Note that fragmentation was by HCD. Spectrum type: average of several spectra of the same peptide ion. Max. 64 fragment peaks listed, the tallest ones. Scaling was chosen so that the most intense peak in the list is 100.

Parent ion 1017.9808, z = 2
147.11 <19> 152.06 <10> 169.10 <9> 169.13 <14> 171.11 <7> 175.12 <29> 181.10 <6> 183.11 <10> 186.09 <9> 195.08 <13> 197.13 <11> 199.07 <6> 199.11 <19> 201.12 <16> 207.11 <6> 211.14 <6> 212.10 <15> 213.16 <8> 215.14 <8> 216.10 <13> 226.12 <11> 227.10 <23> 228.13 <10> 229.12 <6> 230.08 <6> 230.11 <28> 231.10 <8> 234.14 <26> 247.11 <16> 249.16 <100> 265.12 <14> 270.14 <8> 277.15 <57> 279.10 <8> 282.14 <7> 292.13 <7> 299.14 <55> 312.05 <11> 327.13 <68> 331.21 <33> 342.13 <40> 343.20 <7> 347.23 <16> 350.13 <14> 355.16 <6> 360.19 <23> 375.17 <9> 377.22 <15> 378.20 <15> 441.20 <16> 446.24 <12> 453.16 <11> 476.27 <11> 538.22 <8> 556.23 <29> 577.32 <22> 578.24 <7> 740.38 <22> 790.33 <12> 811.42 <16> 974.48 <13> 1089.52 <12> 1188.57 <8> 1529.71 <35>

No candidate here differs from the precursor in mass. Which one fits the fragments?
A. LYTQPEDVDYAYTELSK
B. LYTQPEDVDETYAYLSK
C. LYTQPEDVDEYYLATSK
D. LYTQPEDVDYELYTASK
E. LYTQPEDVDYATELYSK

Best fit: A

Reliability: very high, 99%
What each peak is: 147.11 [y1] | 234.14 [y2] | 249.16 [a2] | 277.15 [b2] | 342.13 [int PED] | 347.23 [y3] | 350.13 [int DYA] | 355.16 [int QPE] | 360.19 [b3-H2O] | 378.20 [b3] | 441.20 [int PEDV] | 476.27 [y4] | 556.23 [int PEDVD] | 577.32 [y5] | 740.38 [y6] | 811.42 [y7] | 974.48 [y8] | 1089.52 [y9] | 1188.57 [y10] | 1529.71 [y13]